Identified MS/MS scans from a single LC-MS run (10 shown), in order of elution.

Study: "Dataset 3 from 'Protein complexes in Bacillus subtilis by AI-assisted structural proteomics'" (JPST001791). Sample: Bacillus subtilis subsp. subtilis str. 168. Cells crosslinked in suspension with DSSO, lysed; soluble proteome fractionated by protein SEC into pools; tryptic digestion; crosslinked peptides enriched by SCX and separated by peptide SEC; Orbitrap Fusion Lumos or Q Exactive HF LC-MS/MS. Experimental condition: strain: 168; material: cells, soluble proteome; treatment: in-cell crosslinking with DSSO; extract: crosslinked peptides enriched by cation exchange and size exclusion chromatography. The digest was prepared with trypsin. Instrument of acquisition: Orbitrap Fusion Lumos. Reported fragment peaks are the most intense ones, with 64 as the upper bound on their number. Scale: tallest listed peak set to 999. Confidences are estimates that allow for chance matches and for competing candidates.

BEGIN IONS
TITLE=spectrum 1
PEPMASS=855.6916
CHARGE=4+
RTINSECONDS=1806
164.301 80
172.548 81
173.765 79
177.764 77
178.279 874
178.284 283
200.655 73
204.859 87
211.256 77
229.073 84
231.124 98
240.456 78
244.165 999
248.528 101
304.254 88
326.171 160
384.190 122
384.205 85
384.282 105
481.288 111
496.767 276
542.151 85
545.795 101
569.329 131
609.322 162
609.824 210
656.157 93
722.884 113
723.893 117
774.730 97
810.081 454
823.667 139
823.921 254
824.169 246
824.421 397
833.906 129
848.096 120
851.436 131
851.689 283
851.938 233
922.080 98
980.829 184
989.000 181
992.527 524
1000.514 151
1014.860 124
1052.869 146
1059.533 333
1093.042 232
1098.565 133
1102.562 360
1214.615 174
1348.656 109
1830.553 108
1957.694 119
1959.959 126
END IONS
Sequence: KHSKPTQANPQGGISNQEAPIHVSNVMPLDPK
How sure: 90%
Assigned peaks:
y2 244.165
b9 992.527
y23+++ 810.081
y31++++ iso3 824.421
b30+++ 1059.533
precursor-NH3++++ iso1 851.689
b9++ 496.767
y31++++ iso1 823.921
y31++++ iso2 824.169
precursor-NH3++++ iso2 851.938
y11-H2O++ 609.824
y23++ 1214.615
b11++ 609.322
internal-PLD 326.171
y9 1000.514
y31++++ 823.667
precursor-NH3++++ 851.436
y5 569.329
y24+++ 848.096
y13++ 723.893
b14++ 722.884
b4 481.288

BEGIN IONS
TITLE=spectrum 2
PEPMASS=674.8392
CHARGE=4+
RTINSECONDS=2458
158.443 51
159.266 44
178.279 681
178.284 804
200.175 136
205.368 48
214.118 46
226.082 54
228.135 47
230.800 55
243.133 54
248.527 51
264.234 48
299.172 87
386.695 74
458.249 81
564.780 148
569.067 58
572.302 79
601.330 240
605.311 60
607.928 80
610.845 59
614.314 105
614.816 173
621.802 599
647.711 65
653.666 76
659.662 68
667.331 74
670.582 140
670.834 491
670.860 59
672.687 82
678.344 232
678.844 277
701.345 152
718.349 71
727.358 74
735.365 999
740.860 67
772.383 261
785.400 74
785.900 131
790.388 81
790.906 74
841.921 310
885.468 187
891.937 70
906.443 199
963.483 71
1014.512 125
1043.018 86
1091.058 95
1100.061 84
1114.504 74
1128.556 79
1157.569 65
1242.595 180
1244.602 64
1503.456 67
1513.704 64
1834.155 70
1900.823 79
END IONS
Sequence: AKTEAAEALENVNLPDDAKDPEISR
How sure: 90%
Assigned peaks:
y13++ 735.365
y11++ 621.802
y15++ 841.921
y12++ iso1 678.844
b8 772.383
y5 601.330
y12++ 678.344
y16++ 906.443
b9 885.468
y11 1242.595
b7 701.345
b11++ 564.780
precursor-NH3++++ 670.582
b10 1014.512
b12++ 614.314
y8++ 458.249
b6 572.302
b11 1128.556
b8++ 386.695
b12-H2O++ 605.311
internal-LE 243.133
internal-NL 228.135
internal-NV 214.118

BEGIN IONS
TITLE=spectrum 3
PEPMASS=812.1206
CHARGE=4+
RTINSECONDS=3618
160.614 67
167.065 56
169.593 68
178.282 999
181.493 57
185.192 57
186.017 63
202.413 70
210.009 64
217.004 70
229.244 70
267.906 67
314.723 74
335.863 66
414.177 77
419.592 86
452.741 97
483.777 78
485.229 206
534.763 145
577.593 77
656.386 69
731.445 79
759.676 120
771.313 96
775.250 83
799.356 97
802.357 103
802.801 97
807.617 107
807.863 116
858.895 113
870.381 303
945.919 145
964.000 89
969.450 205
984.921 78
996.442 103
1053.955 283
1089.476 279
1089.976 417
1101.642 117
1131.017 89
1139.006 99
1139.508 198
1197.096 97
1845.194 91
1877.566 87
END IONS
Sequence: EHFPEMVVVADTC[+71.0371]LC[+71.0371]EYTDHGHC[+71.0371]GLVK
How sure: 90%
Assigned peaks:
y18++ iso1 1089.976
b7 870.381
y17++ 1053.955
y18++ 1089.476
b8++ 485.229
b8 969.450
y19++ iso1 1139.508
y15++ 945.919
b9++ 534.763
y19+++ 759.676
precursor-NH3++++ 807.863
y14++ 858.895
precursor-H2O++++ 807.617
y16++ 996.442
y13++ 802.357
y19++ 1139.006
b6 771.313
b3 414.177

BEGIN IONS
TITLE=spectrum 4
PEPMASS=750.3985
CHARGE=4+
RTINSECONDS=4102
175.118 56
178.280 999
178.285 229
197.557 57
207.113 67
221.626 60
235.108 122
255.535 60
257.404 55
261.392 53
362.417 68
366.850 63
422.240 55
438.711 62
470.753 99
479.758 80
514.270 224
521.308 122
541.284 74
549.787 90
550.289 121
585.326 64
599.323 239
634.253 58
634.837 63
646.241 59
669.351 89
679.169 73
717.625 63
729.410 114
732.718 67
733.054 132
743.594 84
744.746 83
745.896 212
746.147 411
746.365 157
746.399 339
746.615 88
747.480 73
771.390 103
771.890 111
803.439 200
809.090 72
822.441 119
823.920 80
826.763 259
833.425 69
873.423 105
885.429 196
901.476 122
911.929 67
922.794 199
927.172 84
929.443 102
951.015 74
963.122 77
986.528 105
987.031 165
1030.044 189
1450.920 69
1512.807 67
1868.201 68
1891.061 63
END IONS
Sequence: RFDLSALHSAVSAGEPLNREVIDVFQK
How sure: 90%
Assigned peaks:
precursor-NH3++++ 746.147
precursor-NH3++++ iso1 746.399
b23+++ 826.763
b11++ 599.323
b9++ 514.270
precursor-H2O++++ 745.896
b7 803.439
y19++ 1030.044
y18++ iso1 987.031
y20+++ iso1 733.054
y16++ 901.476
y4 521.308
b10++ iso1 550.289
y14++ 822.441
y12++ 729.410
b15++ iso1 771.890
y18++ 986.528
b15++ 771.390
b8++ 470.753
b10++ 549.787
b13-H2O++ 669.351
y17++ 951.015
y20+++ 732.718
y3 422.240

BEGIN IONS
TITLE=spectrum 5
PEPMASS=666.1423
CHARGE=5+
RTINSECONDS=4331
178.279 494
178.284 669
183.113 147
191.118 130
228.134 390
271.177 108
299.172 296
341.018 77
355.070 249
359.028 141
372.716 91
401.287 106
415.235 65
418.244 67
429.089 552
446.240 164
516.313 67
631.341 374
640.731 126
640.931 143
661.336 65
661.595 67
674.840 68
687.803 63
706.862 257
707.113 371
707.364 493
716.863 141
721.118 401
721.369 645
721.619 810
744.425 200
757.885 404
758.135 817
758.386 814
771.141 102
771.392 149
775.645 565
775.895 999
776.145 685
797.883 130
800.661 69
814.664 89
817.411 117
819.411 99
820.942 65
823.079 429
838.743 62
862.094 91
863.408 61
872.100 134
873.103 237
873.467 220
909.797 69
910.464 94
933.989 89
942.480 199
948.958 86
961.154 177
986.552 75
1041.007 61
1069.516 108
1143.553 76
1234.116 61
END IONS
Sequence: AGVAFGPLFPGRPDSAHQKDEYIEIDDLLR
How sure: 90%
Assigned peaks:
y21+++ 823.079
b3 228.134
y5 631.341
b4 299.172
y7 873.467
y6 744.425
y25+++ 961.154
b5 446.240
y22+++ 872.100
y2-NH3 271.177
y3 401.287
y6++ 372.716
y8 986.552
y23+++ 909.797
y4 516.313
a5 418.244
y21++ 1234.116

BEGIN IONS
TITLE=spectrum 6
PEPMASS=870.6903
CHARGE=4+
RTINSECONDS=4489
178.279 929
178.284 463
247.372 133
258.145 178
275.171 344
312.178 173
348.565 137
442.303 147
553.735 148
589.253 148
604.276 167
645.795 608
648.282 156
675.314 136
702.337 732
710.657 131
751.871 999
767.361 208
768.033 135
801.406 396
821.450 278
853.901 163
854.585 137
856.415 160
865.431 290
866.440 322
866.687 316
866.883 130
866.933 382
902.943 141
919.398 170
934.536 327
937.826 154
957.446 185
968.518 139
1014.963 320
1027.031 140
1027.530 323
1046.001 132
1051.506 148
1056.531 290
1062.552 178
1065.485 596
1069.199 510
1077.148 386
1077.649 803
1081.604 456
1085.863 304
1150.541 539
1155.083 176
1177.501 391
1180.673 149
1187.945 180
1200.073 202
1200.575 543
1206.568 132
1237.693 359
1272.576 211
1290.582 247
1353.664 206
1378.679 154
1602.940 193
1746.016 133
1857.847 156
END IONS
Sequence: ILTEHLNIFVGLTDEAQHAEIMVEKEEDQK
How sure: 90%
Assigned peaks:
y18++ 1065.485
y21++ iso1 1200.575
y20++ 1150.541
b28+++ 1069.199
b9 1081.604
precursor-NH3++++ iso2 866.933
b11 1237.693
y2 275.171
b8 934.536
precursor-NH3++++ 866.440
y17++ 1014.963
precursor-NH3++++ iso1 866.687
b7 821.450
y20+++ 767.361
y21++ 1200.073
y16++ 957.446
y2-NH3 258.145
y5 648.282
b10 1180.673
y27+++ 1051.506
y18+++ 710.657

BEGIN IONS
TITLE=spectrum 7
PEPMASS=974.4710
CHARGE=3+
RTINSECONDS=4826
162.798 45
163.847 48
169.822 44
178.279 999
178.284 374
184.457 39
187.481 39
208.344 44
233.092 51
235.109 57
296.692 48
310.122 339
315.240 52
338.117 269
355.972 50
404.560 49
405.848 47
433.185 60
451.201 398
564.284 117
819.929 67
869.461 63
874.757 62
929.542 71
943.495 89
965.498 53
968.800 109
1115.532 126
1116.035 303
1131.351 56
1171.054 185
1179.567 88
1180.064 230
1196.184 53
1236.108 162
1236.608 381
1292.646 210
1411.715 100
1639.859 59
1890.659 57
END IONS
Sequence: C[+71.0371]YLLQDDDFVQVTEDHSLVNELVR
How sure: 90%
Assigned peaks:
b3 451.201
y21++ iso1 1236.608
a2 310.122
y19++ iso1 1116.035
b2 338.117
y20++ iso1 1180.064
y22++ 1292.646
y20-NH3++ 1171.054
y21++ 1236.108
y19++ 1115.532
b4 564.284
precursor-NH3+++ 968.800
y12 1411.715
y20++ 1179.567
y8 929.542
y14++ 819.929
y15++ 869.461

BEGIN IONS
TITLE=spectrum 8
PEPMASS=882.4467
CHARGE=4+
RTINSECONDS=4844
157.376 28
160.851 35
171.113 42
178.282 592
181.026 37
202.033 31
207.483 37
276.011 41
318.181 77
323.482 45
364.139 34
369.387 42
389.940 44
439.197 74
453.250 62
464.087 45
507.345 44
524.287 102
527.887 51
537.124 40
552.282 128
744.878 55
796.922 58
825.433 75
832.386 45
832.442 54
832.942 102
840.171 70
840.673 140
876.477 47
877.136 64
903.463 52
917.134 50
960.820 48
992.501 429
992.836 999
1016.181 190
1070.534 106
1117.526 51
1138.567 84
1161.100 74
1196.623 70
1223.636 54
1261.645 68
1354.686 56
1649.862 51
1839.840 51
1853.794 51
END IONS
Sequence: LGFYAPTAGQEASQIATHFALEKEDFVLPGYR
How sure: 90%
Assigned peaks:
y27+++ iso1 992.836
y27+++ 992.501
y28+++ 1016.181
b5 552.282
y29+++ 1070.534
a5 524.287
y31+++ 1138.567
b3 318.181
internal-GFYA 439.197
y20++ 1161.100
y21++ 1196.623
y10 1223.636
b11-H2O 1117.526
b2 171.113

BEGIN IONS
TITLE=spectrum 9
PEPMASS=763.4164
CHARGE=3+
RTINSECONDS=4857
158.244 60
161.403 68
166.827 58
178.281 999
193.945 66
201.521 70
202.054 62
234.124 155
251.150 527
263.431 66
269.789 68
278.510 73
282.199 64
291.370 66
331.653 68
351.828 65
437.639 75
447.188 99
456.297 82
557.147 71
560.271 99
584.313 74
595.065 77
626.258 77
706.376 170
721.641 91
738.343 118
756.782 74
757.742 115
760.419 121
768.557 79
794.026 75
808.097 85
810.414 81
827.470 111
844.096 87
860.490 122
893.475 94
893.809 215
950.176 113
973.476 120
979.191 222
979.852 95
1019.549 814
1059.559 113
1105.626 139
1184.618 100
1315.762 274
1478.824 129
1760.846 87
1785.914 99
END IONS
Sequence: LHPSDFIYPIFVVEGLEGKK
How sure: 90%
Assigned peaks:
y18++ 1019.549
b2 251.150
y12 1315.762
b12-H2O++ 706.376
y10 1105.626
y13 1478.824
y7 760.419
b8 973.476
precursor-NH3+++ 757.742
internal-PSDFI 560.271
internal-PSDF 447.188
b7 810.414

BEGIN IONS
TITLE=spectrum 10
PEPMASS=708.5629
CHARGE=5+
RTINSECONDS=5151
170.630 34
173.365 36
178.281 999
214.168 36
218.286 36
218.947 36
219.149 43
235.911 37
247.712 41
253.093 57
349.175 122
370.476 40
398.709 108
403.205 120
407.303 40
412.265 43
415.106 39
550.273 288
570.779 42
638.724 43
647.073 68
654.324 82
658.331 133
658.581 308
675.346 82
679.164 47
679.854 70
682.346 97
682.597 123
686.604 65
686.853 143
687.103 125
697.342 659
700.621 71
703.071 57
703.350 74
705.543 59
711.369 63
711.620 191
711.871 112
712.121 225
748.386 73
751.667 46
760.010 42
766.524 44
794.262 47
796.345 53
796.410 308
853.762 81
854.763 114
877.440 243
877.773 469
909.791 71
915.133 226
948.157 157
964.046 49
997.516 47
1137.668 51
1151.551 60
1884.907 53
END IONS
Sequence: DHSLDDLAEYFQTHHIKPLALNALVFFNNR
How sure: 90%
Assigned peaks:
y5 697.342
b23+++ iso1 877.773
y6 796.410
y4 550.273
b23+++ 877.440
b24+++ 915.133
b25+++ 948.157
y5++ 349.175
y3 403.205
y6++ 398.709
b22+++ 853.762
b2 253.093
b7 796.345